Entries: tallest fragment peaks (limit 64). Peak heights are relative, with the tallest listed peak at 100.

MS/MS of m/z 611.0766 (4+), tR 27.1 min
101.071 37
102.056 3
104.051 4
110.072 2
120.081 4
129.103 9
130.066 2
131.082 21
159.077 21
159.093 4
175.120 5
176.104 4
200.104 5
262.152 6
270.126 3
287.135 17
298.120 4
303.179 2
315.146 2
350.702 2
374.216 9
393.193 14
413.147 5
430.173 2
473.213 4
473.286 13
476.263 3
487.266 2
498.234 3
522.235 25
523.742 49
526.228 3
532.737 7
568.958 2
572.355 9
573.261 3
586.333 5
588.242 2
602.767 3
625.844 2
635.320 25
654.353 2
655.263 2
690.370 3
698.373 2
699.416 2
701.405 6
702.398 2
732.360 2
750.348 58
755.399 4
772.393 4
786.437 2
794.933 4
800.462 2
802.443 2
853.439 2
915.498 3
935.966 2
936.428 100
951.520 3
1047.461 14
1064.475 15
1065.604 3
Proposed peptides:
1. SFHNRIPVIWGSSGTTEVVAQR - 90%
Elemental formula: C108H169N33O32
Calculated mass: 2440.2611 Da
Protein match: Bifunctional phosphoglucose/phosphomannose isomerase (SAMN02745219_00584, A0A1M6C3N7)
Position in protein: 209-230
Precursor neutral mass: 2440.277 Da
Peptide ends: one end was not made by the enzyme
Fragment ions: 101.07 (Imm-Q) | 473.29 (y4) | 572.36 (y5) | 374.22 (y3) | 701.41 (y6) | 175.12 (y1) | 120.08 (Imm-F) | 755.40 (b6) | 159.09 (Imm-W) | 102.06 (Imm-E) | 951.52 (b8) | 476.26 (b8++) | 802.44 (y7) | 654.35 (b11++) | 625.84 (b10++) | 110.07 (Imm-H) | 303.18 (y2)

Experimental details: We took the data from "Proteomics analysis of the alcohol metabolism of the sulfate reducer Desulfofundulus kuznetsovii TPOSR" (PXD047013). Sample: Desulfofundulus sp. TPOSR. Conditions of this sample: strain: TPOSR (DSM 110707); genome: GCF_011393055.1; material: cells; treatment: lactate (20 mM) as electron donor; time: mid-exponential phase. The proteins underwent trypsin digestion. Spectra from Orbitrap Exploris 480, fragmentation method HCD.